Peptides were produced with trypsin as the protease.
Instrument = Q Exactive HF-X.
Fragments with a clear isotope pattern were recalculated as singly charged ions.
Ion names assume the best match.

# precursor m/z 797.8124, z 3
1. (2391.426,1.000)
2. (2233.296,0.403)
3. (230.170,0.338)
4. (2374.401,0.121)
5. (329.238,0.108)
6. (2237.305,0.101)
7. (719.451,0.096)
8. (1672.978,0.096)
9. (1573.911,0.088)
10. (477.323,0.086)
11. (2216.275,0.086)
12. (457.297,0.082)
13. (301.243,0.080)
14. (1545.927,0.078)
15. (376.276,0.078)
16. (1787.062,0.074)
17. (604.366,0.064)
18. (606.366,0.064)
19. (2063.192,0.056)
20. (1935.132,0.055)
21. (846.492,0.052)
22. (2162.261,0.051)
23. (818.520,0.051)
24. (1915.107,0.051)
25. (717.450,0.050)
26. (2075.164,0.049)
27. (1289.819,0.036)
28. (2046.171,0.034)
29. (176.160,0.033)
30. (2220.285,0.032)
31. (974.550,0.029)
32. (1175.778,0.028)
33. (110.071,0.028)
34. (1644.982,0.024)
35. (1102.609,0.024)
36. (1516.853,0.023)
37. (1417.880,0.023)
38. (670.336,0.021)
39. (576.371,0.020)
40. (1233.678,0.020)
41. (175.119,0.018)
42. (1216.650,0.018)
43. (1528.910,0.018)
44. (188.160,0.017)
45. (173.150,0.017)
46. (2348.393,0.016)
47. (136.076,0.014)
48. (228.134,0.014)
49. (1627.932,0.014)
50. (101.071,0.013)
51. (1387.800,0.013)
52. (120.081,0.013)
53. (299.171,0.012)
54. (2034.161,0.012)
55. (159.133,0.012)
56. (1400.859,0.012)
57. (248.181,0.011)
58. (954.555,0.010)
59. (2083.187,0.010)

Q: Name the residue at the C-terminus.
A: K, that is, lysine.

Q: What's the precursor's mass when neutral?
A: Take the m/z, subtract 1.00728, multiply what remains by 3, and you get 2390.415 Da.

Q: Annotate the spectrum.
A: y1+ 376.276, y2+ 477.323, y3+ 606.366, y4+ 719.451, y5+ 818.520, y6+ 1175.778, y7+ 1289.819, y8+ 1417.880, y9+ 1545.927, y12+ 1935.132, y13+ 2063.192, b1+ 329.238, b2+ 457.297, b3+ 604.366, b4+ 717.450, b5+ 846.492, b6+ 974.550, b7+ 1102.609, b8+ 1216.650, b9+ 1573.911, b10+ 1672.978, b12+ 1915.107, y8-NH3+ 1400.859, y9-NH3+ 1528.910, y13-NH3+ 2046.171, a1+ 301.243, a3+ 576.371, a10+ 1644.982, prec+ 2391.426, immonium Q 101.071, immonium F 120.081, whole tag 230.170

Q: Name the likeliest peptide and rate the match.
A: [+229.1629]-VQFLEQQNK[+229.1629]VLETK[+229.1629]
Match probability: 99%

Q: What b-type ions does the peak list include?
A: b1, b2, b3, b4, b5, b6, b7, b8, b9, b10 and b12.

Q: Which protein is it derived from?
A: Keratin, type II cytoskeletal 4 (KRT4, P19013), residues 155 to 168.

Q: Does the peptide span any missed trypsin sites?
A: 1, on the C-terminal side of K9.

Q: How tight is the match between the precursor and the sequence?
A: Theoretical m/z = 797.8120, thus error = +0.5 ppm.